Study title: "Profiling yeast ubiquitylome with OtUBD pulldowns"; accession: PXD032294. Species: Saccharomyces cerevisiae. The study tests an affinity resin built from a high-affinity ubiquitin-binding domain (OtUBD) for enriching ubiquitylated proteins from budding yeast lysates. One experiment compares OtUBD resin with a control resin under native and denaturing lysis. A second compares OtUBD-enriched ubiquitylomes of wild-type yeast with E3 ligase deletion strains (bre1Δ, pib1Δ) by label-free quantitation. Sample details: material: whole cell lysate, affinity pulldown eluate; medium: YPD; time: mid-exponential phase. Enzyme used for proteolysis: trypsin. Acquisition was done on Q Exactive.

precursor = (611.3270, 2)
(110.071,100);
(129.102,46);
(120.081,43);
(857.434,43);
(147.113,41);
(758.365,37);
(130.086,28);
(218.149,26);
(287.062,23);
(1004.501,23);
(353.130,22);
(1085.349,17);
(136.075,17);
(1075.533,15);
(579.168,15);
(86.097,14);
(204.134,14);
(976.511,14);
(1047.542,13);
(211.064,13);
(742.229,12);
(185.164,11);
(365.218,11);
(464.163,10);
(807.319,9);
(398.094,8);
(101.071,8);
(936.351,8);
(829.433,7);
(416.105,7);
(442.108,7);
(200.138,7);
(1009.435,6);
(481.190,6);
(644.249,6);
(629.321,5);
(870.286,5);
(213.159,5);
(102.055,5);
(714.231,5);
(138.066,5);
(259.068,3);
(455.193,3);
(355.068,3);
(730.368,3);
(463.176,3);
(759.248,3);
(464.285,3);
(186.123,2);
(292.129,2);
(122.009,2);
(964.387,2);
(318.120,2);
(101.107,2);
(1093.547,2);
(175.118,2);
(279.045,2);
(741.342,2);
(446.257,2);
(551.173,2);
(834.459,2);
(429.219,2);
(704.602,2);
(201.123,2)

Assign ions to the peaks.
147.113 y1, 218.149 y2, 365.218 y3, 464.285 y4, 629.321 b5, 758.365 b6, 857.434 b7, 429.219 b7²⁺, 1004.501 b8, 1075.533 b9, 129.102 y1-H2O, 130.086 y1-NH3, 200.138 y2-H2O, 201.123 y2-NH3, 741.342 b6-NH3, 730.368 a6, 829.433 a7, 976.511 a8, 1047.542 a9, 86.097 L/I immonium, 101.107 K immonium, 102.055 E immonium, 120.081 F immonium

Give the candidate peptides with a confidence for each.
RLTEEEVFAK
ID confidence: near certain, 99%
Probable second peptide in the scan: HC[+45.9877]EYYQC[+45.9877]GK (2+, m/z 611.71): 204.134 y2, 287.062 b2, 353.130 y3, 416.105 b3, 481.190 y4, 579.168 b4, 644.249 y5, 742.229 b5, 807.319 y6, 870.286 b6, 936.351 y7, 1085.349 y8